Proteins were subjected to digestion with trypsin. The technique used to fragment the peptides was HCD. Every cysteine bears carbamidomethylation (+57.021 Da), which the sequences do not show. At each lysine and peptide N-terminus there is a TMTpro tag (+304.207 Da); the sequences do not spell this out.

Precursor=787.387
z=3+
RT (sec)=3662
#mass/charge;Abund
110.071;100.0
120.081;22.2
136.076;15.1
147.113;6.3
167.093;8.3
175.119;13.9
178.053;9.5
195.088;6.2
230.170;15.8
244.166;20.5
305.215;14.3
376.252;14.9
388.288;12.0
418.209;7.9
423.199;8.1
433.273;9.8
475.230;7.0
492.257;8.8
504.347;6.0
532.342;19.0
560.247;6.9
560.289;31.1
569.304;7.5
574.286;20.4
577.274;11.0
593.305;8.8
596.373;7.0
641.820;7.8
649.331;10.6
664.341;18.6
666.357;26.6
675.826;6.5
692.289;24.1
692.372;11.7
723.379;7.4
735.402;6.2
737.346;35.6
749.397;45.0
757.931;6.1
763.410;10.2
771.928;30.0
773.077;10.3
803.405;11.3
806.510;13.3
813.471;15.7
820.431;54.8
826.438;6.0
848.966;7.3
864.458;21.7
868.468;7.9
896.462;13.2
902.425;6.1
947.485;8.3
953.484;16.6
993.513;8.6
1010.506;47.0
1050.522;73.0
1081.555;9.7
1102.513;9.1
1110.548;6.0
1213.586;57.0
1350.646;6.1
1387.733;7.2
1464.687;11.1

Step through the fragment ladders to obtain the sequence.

The 3+ precursor at m/z 787.387 corresponds to a neutral mass of 2359.139 Da.

y series read C-terminus first; origin at water plus a proton (19.018):
y1 175.119: +156.101 = R
y? 492.257: +317.138 = a gap that fits M + W (order open)
y? 593.305: +101.048 = T
y? 664.341: +71.036 = A
y? 763.410: +99.069 = V
y? 864.458: +101.048 = T
y? 1050.522: +186.064 = a gap that fits W, or A + D, or E + G (order open)
y? 1213.586: +163.064 = Y
y? 1350.646: +137.060 = H
y? 1464.687: +114.041 = a mass that would fit N, or G + G
End of the y ladder to MH+: 895.46 = an open gap

b ions read from the N-terminal end; the starting point is a proton (1.007):
b1 376.252: +375.245 = A with the terminal +304.21
b2 433.273: +57.021 = G
b3 532.342: +99.069 = V
b4 692.372: +160.030 = C(+57.02)
b5 749.397: +57.025 = G
b6 896.462: +147.065 = F
b7 953.484: +57.022 = G
b8 1010.506: +57.022 = G

What the steps support is AGVCGFGGHY[186.064 Da]TVAT[317.138 Da]R; they leave the rest open.

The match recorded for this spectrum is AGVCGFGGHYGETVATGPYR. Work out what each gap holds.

Gap 186.064 -> GE (186.064)
Gap 317.138 -> GPY (317.138)
Total: 2359.134 Da calculated, 2359.139 Da from the precursor.

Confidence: 0.99
Labelled peaks: 110.071 [imm(H)], 120.081 [imm(F)], 136.076 [imm(Y)], 167.093 [internal GH-CO], 175.119 [y1], 195.088 [internal GH], 305.215 [tag ion], 376.252 [b1], 418.209 [y3-NH3], 433.273 [b2], 475.230 [y4-NH3], 492.257 [y4], 504.347 [a3], 532.342 [b3], 574.286 [b9++], 593.305 [y5], 664.341 [y6], 675.826 [y12++], 692.372 [b4], 749.397 [b5], 763.410 [y7], 864.458 [y8], 868.468 [a6], 896.462 [b6], 953.484 [b7], 1010.506 [b8], 1050.522 [y10], 1213.586 [y11], 1350.646 [y12], 1464.687 [y14]